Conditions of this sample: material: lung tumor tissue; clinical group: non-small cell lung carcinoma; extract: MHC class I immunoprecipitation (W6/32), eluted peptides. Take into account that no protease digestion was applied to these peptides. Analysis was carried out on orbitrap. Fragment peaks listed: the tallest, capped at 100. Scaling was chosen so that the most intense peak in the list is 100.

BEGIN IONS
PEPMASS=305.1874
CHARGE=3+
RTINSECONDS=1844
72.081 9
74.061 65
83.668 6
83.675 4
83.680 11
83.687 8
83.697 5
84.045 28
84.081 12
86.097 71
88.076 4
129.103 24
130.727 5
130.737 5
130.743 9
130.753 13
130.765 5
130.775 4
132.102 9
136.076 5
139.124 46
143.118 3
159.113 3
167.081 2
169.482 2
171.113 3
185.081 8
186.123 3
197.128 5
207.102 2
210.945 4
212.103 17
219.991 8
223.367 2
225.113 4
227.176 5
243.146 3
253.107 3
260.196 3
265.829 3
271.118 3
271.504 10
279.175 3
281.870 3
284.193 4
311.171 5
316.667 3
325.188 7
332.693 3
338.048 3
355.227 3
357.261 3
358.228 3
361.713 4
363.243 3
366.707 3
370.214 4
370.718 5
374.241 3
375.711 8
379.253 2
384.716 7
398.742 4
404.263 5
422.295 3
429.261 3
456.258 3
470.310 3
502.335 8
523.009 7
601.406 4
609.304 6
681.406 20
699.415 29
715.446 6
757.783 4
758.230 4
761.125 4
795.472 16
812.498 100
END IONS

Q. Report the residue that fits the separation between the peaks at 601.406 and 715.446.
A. Here the gap is 114.040, a match for asparagine (N) with its residue mass of 114.043.

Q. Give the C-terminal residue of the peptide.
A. L/I (leucine or isoleucine).

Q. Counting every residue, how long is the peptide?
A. Number of residues: 8.

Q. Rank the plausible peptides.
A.
1. TPNVKNKL, 95%

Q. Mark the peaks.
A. imm(V) = 72.081, a(1) = 74.061, imm(K-NH3) = 84.081, imm(L/I) = 86.097, y(1) = 132.102, a(2) = 171.113, y(2) = 260.196, y(7)(3+) = 271.504, internal PNV = 311.171, y(6)(2+) = 358.228, y(3) = 374.241, internal NVKN = 456.258, internal VKNK = 470.310, y(4) = 502.335, y(5) = 601.406, internal PNVKNK = 681.406, y(6) = 715.446, y(7)-NH3 = 795.472, y(7) = 812.498